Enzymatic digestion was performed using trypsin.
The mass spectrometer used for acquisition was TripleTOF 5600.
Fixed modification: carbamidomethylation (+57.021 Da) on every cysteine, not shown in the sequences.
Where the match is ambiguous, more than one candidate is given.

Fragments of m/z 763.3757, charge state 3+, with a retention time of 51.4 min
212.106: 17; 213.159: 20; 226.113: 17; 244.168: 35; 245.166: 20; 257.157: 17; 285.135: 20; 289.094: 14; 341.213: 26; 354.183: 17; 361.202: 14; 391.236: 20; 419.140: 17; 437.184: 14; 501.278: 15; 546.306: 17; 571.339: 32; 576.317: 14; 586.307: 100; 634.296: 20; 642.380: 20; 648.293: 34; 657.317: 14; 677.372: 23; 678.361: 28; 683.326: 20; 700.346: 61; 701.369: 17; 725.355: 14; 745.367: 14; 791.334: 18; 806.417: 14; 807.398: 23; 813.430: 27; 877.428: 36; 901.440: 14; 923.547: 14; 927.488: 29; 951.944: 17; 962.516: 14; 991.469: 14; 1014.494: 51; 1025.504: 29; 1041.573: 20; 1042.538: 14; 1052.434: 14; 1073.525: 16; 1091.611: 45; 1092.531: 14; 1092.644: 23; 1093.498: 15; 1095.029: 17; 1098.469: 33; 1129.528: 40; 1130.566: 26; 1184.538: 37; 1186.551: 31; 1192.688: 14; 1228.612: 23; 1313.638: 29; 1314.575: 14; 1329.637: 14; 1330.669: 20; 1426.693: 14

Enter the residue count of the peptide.
Peptide length = 20 residues.

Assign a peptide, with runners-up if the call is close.
VGTQTFTSHTVDSNLNPQWR [0.99]

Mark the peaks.
361.20: y2 +WR | 586.31: y4 +PQ | 700.35: y5 +N | 813.43: y6 +L | 927.49: y7 +N | 1014.49: y8 +S | 1129.53: y9 +D | 1228.61: y10 +V | 1329.64: y11 +T | 901.44: y15++ | 951.94: y16++ +T | 1095.03: y19++ +GTQ | 683.33: y5-NH3 | 725.36: y12-NH3++

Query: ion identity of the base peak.
Ion y4 is the peak at m/z 586.307: the last 4 residues (PQWR), charge 1+.